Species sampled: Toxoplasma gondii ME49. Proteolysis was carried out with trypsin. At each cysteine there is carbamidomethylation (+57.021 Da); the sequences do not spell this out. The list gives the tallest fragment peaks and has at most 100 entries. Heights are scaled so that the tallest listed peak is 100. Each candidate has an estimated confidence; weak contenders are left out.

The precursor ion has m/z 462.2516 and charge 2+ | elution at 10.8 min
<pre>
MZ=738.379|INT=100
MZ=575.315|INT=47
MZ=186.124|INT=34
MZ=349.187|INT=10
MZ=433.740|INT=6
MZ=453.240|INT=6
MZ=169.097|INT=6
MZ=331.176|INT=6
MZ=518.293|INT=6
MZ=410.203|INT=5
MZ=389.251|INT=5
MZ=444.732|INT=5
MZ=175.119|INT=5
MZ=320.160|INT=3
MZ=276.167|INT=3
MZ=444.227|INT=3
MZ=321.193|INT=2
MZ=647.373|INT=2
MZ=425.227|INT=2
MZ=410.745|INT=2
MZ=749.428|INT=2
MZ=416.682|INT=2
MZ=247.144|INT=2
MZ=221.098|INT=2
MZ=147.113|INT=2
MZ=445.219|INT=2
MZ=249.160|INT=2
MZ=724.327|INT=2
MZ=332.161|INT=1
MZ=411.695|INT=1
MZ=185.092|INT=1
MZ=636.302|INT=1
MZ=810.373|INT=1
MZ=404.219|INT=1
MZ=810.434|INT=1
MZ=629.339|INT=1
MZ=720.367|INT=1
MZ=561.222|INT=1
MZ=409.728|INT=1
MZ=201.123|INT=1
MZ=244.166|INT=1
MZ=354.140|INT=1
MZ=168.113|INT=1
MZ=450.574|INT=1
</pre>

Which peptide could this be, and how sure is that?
{"GKYGEITR": "99%"}

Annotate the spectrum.
175.119 is y1+; 276.167 is y2+; 389.251 is y3+; 518.293 is y4+; 575.315 is y5+; 738.379 is y6+; 433.740 is y7++; 186.124 is b2+; 349.187 is b3+; 720.367 is y6-H2O+; 425.227 is y7-NH3++; 168.113 is b2-H2O+; 169.097 is b2-NH3+; 331.176 is b3-H2O+; 332.161 is b3-NH3+; 321.193 is a3+

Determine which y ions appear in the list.
y1, y2, y3, y4, y5, y6 and y7.

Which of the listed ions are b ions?
b2 and b3.